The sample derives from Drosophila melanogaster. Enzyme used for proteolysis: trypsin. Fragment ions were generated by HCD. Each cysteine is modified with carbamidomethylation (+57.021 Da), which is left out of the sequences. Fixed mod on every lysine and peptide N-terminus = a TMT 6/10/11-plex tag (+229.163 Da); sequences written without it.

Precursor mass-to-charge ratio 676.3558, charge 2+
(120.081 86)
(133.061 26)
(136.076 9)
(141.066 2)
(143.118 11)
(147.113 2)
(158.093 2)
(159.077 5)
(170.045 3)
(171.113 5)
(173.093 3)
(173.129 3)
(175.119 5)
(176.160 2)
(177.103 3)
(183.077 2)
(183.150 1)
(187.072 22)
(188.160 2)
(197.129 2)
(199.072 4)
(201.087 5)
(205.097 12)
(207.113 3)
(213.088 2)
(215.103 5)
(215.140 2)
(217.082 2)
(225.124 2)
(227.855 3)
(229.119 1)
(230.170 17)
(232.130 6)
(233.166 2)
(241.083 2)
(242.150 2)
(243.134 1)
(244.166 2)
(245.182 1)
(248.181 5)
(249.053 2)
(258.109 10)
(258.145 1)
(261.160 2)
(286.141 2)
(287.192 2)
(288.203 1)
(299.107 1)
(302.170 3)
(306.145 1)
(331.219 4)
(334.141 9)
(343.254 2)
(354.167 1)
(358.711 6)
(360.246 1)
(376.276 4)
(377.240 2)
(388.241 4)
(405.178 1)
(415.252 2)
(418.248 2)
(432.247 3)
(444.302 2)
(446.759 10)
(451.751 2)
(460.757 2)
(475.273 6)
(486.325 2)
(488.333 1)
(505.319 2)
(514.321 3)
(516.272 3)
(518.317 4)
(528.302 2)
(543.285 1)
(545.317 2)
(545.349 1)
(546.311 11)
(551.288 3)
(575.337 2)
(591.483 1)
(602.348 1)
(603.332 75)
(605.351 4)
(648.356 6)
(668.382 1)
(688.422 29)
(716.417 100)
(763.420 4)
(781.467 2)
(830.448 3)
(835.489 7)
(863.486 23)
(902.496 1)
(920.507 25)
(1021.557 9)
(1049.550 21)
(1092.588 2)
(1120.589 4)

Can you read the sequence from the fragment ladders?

Given a precursor m/z of 676.3558 and a charge of 2+, the neutral mass equals 1350.697 Da.

In the b series, reading runs from the N-terminus and begins at a proton (1.007):
b1 287.192: +286.185 = G with the terminal +229.16
b2 388.241: +101.049 = T
b3 475.273: +87.032 = S
b4 546.311: +71.038 = A
b5 603.332: +57.021 = G
b6 716.417: +113.085 = L/I
b7 863.486: +147.069 = F
b8 920.507: +57.021 = G
b9 1049.550: +129.043 = E
b10 1120.589: +71.039 = A
Last b -> MH+ - H2O (whole peptide): 213.10 = maybe G + R, or N + V; order not shown

Sequence with mass gaps: GTSAGLFGEA<gap 213.10>. Read L as L or I.

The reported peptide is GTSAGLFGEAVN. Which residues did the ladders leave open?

213.10: VN, 213.111 by calculation
Whole peptide: calculated 1350.698 Da, measured 1350.697.

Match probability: 99%
Interpreted peaks: {"716.42": "b_6", "120.08": "F immonium", "603.33": "b_5", "688.42": "a_6", "133.06": "y_1", "920.51": "b_8", "863.49": "b_7", "187.07": "GE internal", "1049.55": "b_9", "230.17": "cleaved tag", "205.10": "FG internal", "143.12": "GL-CO internal", "546.31": "b_4", "258.11": "GEA internal", "1021.56": "a_9", "334.14": "FGE internal", "835.49": "a_7", "232.13": "y_2", "475.27": "b_3", "171.11": "GL internal", "159.08": "SA internal", "201.09": "EA internal", "215.10": "y_2-NH3", "1120.59": "b_10", "518.32": "a_4", "388.24": "b_2", "177.10": "FG-CO internal", "173.09": "EA-CO internal", "575.34": "a_5", "287.19": "b_1", "261.16": "LF internal", "141.07": "SA-H2O internal", "286.14": "y_3-NH3", "183.08": "EA-H2O internal", "242.15": "AGL internal", "528.30": "b_4-H2O", "233.17": "LF-CO internal", "1092.59": "a_10", "405.18": "FGEA internal", "360.25": "a_2", "902.50": "b_8-H2O"}